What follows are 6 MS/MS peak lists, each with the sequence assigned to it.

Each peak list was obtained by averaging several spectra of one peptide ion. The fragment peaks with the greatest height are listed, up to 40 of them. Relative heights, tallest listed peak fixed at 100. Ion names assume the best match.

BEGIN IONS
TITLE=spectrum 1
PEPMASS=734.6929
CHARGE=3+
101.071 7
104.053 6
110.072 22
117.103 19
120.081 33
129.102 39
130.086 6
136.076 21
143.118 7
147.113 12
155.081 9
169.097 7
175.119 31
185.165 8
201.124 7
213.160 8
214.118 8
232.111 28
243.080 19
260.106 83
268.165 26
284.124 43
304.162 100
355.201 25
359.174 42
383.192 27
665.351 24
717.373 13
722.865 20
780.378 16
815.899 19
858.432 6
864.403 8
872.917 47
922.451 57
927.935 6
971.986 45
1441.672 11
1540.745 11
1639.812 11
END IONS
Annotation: 175.119 y1 +R, 304.162 y2 +E, 665.351 y12++, 722.865 y13++ +D, 780.378 y14++ +D, 815.899 y15++ +A, 872.917 y16++ +N, 922.451 y17++ +V, 971.986 y18++ +V, 260.106 b2 +VC[Carbamidomethyl], 359.174 b3 +V, 864.403 y16-NH3++, 232.111 a2, 214.118 internal VN, 104.053 immonium M
Candidates, best first: {"VC[Carbamidomethyl]VVNADDALTMPIRGADER": "90%"}
Bonds covered: 9 of 19
Protein: UDP-N-acetylmuramoylalanine--D-glutamate ligase (murD, P14900)

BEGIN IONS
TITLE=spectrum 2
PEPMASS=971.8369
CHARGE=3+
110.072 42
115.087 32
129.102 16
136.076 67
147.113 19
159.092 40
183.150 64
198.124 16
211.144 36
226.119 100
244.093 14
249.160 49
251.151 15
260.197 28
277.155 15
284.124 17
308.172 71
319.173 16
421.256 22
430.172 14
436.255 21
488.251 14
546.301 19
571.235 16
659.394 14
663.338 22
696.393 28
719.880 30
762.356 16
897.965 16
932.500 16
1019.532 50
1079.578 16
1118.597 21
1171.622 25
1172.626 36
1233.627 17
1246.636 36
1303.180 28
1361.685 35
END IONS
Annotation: 319.173 y3 +SGR, 546.301 y5 +NI, 932.500 y8 +C[Carbamidomethyl]LL, 1019.532 y9 +S, 1118.597 y10 +V, 1233.627 y11 +D, 1361.685 y13 +GA, 308.172 b3 +VAH, 421.256 b4 +L, 244.093 internal GAD, 110.072 immonium H, 136.076 immonium Y
Candidates, best first: {"VAHLMEVR[Deamidated]PEYLIGADVSC[Carbamidomethyl]LLNISGR": "90%"}
Bonds covered: 9 of 25
Protein: Uncharacterized protein YkgE (ykgE, P77252)

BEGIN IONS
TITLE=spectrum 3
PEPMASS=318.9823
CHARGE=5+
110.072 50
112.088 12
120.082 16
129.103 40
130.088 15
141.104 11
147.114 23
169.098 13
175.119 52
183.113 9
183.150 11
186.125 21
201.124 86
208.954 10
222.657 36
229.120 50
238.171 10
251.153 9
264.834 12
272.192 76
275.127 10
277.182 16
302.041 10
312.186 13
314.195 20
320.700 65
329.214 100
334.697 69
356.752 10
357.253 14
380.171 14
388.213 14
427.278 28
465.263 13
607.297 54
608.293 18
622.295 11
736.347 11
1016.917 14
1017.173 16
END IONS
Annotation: 175.119 y1 +R, 222.657 y3++ +LR, 272.192 y4++ +V, 329.214 y5++ +N, 229.120 b2 +VE, 314.195 y2-NH3, 427.278 y3-NH3, 320.700 y5-NH3++, 201.124 a2, 251.153 internal HL, 380.171 internal GGQH, 110.072 immonium H, 112.088 immonium R-NH3
Candidates, best first: {"VEGGQHLNVNVLRR": "90%"}
Bonds covered: 5 of 13
Protein: Autonomous glycyl radical cofactor (grcA, P68066)

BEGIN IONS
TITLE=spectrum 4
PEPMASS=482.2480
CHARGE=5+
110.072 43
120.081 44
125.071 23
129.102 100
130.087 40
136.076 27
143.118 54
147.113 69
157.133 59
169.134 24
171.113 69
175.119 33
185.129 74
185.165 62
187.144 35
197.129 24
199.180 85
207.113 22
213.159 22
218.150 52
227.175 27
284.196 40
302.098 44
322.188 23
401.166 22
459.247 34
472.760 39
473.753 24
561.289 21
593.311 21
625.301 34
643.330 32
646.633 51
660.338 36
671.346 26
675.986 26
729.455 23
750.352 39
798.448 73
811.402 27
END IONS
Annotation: 147.113 y1 +K, 218.150 y2 +A, 561.289 y5 +VDE, 171.113 b2 +VA, 284.196 b3 +L, 129.102 y1-H2O, 130.087 y1-NH3, 143.118 a2, 110.072 immonium H
Candidates, best first: {"VALVPTM[Oxidation]GNLHDGHM[Oxidation]KLVDEAK": "90%"}
Bonds covered: 5 of 21
Protein: Pantothenate synthetase (panC, P31663)

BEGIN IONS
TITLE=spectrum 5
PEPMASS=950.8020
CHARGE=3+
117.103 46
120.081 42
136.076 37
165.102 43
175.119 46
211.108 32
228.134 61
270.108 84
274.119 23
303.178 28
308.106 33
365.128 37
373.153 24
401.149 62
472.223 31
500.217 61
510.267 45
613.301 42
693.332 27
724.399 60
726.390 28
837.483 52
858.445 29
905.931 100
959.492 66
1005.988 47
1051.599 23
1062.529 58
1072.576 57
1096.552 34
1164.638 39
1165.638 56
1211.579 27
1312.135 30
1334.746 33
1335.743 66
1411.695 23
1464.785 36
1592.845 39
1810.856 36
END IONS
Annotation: 175.119 y1 +R, 303.178 y2 +Q, 693.332 y5 +NFE, 1096.552 y8 +QFK, 1211.579 y9 +D, 1411.695 y11 +SL, 1810.856 y15, 905.931 y15++, 1005.988 y17++ +LS, 1062.529 y18++ +L, 1312.135 y23++, 228.134 b2 +VQ, 211.108 b2-NH3, 270.108 internal PGD, 401.149 internal PGDM, 500.217 internal PGDMV, 613.301 internal PGDMVL, 120.081 immonium F
Candidates, best first: {"VQPGDMVLLSPAC[Carbamidomethyl]ASLDQFKNFEQR": "90%"}
Bonds covered: 10 of 24
Protein: UDP-N-acetylmuramoylalanine--D-glutamate ligase (murD, P14900)

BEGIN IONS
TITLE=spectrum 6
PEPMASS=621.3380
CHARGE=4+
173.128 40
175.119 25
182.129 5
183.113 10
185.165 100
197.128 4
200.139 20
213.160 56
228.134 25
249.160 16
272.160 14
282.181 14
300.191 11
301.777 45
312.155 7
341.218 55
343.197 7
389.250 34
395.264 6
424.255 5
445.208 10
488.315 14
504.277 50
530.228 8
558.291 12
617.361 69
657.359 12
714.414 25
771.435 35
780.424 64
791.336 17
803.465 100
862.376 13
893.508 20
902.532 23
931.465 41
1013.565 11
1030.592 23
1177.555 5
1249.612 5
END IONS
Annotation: 175.119 y1 +R, 389.250 y3 +TL, 504.277 y4 +D, 617.361 y5 +I, 780.424 y6 +Y, 893.508 y7 +L, 213.160 b2 +VL, 300.191 b3 +S, 282.181 b3-H2O, 395.264 b4-H2O, 185.165 a2, 200.139 internal VQ-CO, 228.134 internal VQ, 272.160 internal SLA, 341.218 internal VQL, 343.197 internal SLAA
Candidates, best first: {"VLSLAAVQLHGNEEQLYIDTLR": "90%"}
Bonds covered: 8 of 21
Protein: Tryptophan biosynthesis protein TrpCF (trpC, P00909)

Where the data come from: The sample is from Escherichia coli. Note that fragmentation was by HCD.